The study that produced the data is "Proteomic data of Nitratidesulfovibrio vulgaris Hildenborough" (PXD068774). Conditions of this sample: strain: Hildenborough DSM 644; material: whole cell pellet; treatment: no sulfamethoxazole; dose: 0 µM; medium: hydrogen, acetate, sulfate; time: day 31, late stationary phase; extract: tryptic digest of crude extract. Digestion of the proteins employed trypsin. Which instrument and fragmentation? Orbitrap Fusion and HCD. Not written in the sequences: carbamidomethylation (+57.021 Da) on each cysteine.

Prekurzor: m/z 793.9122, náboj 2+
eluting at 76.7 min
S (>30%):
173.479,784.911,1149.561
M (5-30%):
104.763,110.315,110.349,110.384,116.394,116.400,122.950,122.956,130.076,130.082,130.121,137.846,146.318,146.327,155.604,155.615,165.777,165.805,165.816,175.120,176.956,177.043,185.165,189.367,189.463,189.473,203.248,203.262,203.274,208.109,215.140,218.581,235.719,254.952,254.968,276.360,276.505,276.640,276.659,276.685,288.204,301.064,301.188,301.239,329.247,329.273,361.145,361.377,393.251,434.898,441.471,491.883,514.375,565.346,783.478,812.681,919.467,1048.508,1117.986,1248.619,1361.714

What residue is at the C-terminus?
Arginine [R].

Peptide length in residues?
14 residues in total.

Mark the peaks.
175.120 -> y1, 288.204 -> y2, 919.467 -> y8, 1048.508 -> y9, 1149.561 -> y10, 1248.619 -> y11, 1361.714 -> y12, 208.109 -> b2-H2O, 784.911 -> p-H2O²⁺

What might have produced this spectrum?
QPLVTEASTWGELR - confident, 99%

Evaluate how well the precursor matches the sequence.
m/z (calc) = 793.9123; error = -0.1 ppm.